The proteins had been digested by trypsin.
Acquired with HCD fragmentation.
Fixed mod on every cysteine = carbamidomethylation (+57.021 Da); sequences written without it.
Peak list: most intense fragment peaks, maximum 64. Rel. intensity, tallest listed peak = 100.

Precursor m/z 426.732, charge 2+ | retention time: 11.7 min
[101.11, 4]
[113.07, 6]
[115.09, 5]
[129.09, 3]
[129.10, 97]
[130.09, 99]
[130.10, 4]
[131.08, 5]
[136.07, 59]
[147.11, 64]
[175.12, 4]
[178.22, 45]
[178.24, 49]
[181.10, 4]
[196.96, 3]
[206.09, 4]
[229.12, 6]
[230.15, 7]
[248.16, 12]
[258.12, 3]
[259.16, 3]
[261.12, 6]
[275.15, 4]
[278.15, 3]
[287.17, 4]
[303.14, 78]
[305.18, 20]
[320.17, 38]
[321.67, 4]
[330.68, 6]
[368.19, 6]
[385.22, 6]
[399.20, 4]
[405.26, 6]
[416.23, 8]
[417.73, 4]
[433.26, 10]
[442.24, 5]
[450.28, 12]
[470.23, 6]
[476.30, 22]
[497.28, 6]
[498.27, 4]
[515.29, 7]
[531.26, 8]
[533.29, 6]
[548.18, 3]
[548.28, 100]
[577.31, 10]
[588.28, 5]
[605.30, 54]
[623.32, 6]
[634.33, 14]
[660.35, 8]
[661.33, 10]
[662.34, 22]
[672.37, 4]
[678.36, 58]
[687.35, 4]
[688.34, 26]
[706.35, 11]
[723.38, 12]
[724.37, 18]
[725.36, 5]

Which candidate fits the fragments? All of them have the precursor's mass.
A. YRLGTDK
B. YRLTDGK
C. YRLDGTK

The answer is C.

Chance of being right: 99%
What each peak is:
b4 548.28
y1-17 130.09
y1-18 129.10
b2-17 303.14
y1 147.11
immonium Y 136.07
a6 678.36
b5 605.30
b2 320.17
b6-18 688.34
y3 305.18
y2 248.16
b6 706.35
a5 577.31
b3 433.26
b3-17 416.23
b4-17 531.26
y2-18 230.15
a3 405.26
int. RLD 385.22
y5 533.29
int. LD 229.12
b5-17 588.28
int. RLDG 442.24
y3-18 287.17
y1-18 M+1 130.10
prec-18(2+) 417.73
immonium K 101.11
y6-17 672.37